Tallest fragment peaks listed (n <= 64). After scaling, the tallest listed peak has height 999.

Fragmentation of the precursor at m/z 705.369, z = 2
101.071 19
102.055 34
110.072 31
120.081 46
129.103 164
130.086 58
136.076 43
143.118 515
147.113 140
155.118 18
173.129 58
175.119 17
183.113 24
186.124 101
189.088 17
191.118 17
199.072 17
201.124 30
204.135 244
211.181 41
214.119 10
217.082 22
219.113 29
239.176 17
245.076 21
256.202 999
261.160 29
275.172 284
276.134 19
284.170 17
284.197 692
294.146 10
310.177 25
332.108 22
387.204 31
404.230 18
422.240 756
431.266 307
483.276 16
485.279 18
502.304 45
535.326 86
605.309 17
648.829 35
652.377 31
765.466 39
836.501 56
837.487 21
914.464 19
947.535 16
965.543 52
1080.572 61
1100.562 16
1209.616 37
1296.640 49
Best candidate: LSEDEAIRVSYK (confidence 90%)
PTMs: none
Molecular formula: C61H100N16O22
Calculated mass: 1408.7198 Da
Explained intensity: 18%
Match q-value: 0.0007
Taxon: Arabidopsis thaliana
Order not shown by the fragments: V9-S10
Ion assignments:
ion	m/z
imm E	102.055
y1-H2O	129.103
y1-NH3	130.086
imm Y	136.076
y1	147.113
a2	173.129
b2-H2O	183.113
b2	201.124
y2	310.177
y8²⁺	483.276
y10²⁺	605.309
y11²⁺	648.829
y5	652.377
y6	765.466
y7	836.501
b8	914.464
y8-H2O	947.535
y8	965.543
y9	1080.572
b10	1100.562
y10	1209.616
y11	1296.640

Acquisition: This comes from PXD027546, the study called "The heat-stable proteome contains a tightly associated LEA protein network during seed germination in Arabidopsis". Origin (species): Arabidopsis thaliana. Enzyme: trypsin. MS instrument: Q Exactive HF | fragmentation: HCD.